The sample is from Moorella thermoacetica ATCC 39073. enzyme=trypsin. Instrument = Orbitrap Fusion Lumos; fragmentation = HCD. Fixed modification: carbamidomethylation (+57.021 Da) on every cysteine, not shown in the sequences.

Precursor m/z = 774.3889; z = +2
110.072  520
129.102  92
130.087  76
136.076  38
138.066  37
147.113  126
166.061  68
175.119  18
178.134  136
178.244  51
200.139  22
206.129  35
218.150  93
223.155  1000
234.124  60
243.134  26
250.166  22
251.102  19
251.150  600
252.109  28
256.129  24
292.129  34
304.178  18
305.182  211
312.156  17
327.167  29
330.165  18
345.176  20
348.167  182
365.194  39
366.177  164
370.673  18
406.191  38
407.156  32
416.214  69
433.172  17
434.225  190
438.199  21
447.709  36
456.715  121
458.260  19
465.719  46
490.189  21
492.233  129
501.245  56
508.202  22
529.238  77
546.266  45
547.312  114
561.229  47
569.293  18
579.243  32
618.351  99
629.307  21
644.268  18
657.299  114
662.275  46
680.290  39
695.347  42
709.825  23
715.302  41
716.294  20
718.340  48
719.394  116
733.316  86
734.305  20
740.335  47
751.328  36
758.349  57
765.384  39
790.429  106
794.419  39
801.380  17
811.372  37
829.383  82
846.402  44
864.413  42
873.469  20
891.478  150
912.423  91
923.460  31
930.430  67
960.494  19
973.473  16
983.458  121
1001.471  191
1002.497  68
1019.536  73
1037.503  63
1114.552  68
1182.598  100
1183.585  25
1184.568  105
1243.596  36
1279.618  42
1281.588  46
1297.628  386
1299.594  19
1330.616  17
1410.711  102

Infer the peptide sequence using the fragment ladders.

The 2+ precursor ion, m/z 774.3889, has neutral mass 1546.763 Da.

y series | from C-terminus | start H2O + H+ (19.018):
y1 147.113: +128.095 = K
y2 218.150: +71.037 = A
y3 305.182: +87.032 = S
y4 434.225: +129.043 = E
y5 547.312: +113.087 = L/I
y6 618.351: +71.039 = A
y7 719.394: +101.043 = T
y8 790.429: +71.035 = A
y9 891.478: +101.049 = T
y10 1019.536: +128.058 = Q
y11 1182.598: +163.062 = Y
y12 1297.628: +115.030 = D
y13 1410.711: +113.083 = L/I
Intact peptide (MH+) less the final y ion: 137.06 = H

b series, read from the N-terminus, beginning at a proton (1.007):
b2 251.150: +250.143 = a gap consistent with H + L/I
b3 366.177: +115.027 = D
b4 529.238: +163.061 = Y
b5 657.299: +128.061 = Q
b6 758.349: +101.050 = T
b7 829.383: +71.034 = A
b8 930.430: +101.047 = T
b9 1001.471: +71.041 = A
b10 1114.552: +113.081 = L/I
b11 1243.596: +129.044 = E
MH+ minus water minus the last b ion: 286.16 = residues left unassigned

Calculated mass 1546.763 Da; matched peptide HIDYQTATAIESAK. The mass differences alone cannot distinguish L from I.

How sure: firm
Interpreted peaks: 147.113 is y1, 218.150 is y2, 305.182 is y3, 434.225 is y4, 547.312 is y5, 618.351 is y6, 719.394 is y7, 790.429 is y8, 891.478 is y9, 1019.536 is y10, 1182.598 is y11, 1297.628 is y12, 1410.711 is y13, 251.150 is b2, 366.177 is b3, 529.238 is b4, 657.299 is b5, 758.349 is b6, 829.383 is b7, 930.430 is b8, 465.719 is b8(2+), 1001.471 is b9, 1114.552 is b10, 1243.596 is b11, 129.102 is y1-H2O, 130.087 is y1-NH3, 200.139 is y2-H2O, 416.214 is y4-H2O, 873.469 is y9-H2O, 1279.618 is y12-H2O, 348.167 is b3-H2O, 740.335 is b6-H2O, 811.372 is b7-H2O, 406.191 is b7-H2O(2+), 912.423 is b8-H2O, 456.715 is b8-H2O(2+), 983.458 is b9-H2O, 492.233 is b9-H2O(2+), 223.155 is a2, 501.245 is a4, 629.307 is a5, 973.473 is a9, 765.384 is parent-H2O(2+), 243.134 is internal IE, 292.129 is internal YQ, 312.156 is internal IES-H2O, 330.165 is internal IES, 345.176 is internal TATA, 407.156 is internal DYQ, 508.202 is internal DYQT, 110.072 is imm H, 136.076 is imm Y